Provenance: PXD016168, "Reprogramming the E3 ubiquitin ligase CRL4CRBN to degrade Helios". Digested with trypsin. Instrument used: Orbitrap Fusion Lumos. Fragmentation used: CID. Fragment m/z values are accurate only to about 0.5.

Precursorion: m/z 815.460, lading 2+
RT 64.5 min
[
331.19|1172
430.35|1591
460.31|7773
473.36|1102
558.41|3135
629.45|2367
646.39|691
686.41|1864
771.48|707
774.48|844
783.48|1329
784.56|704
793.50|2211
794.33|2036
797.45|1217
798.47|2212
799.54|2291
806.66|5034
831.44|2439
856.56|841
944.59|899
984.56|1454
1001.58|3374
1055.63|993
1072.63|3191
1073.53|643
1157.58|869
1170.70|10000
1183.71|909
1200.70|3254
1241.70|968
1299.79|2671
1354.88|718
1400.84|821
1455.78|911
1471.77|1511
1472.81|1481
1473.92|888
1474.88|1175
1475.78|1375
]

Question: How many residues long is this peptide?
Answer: Number of residues: 14.

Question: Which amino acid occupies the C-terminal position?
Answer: Arginine (R)

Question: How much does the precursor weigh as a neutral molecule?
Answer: 1628.905 Da [(m/z − 1.00728) × 2].

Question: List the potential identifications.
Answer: [TMT6plex]-TVQAGLGQADALTR (high)

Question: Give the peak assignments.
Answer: b10 1170.70 | y4 460.31 | parent-H2O 2+ 806.66 | y10 1001.58 | y12 1200.70 | y11 1072.63 | b3 558.41 | y13 1299.79 | y8 831.44 | b4 629.45 | b6 799.54 | b5 686.41 | b2 430.35 | b8 or y10-NH3 984.56 | b1 331.19 | b9 1055.63 | b11 1241.70 | b13 1455.78 | y12-NH3 1183.71 | y9 944.59 | y7 774.48 | b7 856.56 | b12 1354.88 | a6 771.48 | y6 646.39 | y11 13C 1073.53